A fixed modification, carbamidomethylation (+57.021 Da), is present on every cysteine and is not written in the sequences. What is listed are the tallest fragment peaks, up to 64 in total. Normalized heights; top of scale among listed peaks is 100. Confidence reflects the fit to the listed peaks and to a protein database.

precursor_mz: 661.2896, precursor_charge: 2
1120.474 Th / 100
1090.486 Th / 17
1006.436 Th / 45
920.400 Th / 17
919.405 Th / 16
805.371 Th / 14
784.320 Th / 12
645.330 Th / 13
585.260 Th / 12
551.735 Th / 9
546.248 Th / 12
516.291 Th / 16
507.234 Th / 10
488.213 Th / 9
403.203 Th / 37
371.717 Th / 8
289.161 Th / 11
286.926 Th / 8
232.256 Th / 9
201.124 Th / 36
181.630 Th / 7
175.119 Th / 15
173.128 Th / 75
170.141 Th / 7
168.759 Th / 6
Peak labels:
175.119,y1 +R
289.161,y2 +N
403.203,y3 +N
516.291,y4 +I
645.330,y5 +E
805.371,y6 +C
919.405,y7 +N
1006.436,y8 +S
1120.474,y9 +N
201.124,b2 +TV
551.735,y9-H2O++
173.128,a2
Shortlist: {"TVNSNCEINNR via the M+1 peak": 0.70, "TVN[Deamidated]SNCEINNR": 0.20}
Protein: Pericentriolar material 1 protein (PCM1, Q15154); Protein positions: 577-587

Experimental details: The material is from Homo sapiens. Proteins were cut into peptides with trypsin. Peptides were fragmented with HCD.